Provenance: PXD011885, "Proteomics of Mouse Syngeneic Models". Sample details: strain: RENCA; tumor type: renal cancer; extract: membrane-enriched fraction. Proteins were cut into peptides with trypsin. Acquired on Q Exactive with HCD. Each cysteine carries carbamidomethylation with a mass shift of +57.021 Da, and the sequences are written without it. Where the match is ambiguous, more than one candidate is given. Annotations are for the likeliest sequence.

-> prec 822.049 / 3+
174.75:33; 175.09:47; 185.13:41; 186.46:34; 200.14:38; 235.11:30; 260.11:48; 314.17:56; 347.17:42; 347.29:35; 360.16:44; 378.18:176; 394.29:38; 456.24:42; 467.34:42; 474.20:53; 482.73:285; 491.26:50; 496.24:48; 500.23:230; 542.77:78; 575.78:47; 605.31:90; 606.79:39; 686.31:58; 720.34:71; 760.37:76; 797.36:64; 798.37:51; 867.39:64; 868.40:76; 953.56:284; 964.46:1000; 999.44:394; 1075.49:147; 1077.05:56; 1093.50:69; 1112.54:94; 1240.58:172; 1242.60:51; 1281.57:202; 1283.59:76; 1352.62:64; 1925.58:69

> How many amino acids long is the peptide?
22 residues long.

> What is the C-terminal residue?
Lysine [K].

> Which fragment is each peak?
175.09 → a2
185.13 → internal-IA
200.14 → y2-H2O
260.11 → internal-AGM
347.17 → internal-FAQ
360.16 → internal-PFD
378.18 → y3
474.20 → internal-PFDN
482.73 → y8^2
491.26 → y4
500.23 → b9^2
605.31 → y5
686.31 → b6
720.34 → y6
867.39 → y7
964.46 → y8
999.44 → b9
1075.49 → y9-H2O
1093.50 → y9
1112.54 → b10
1240.58 → b12
1281.57 → y11
1352.62 → y12

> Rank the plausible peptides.
  MAFAQHQANIAGMEPFDNLCAK (confident)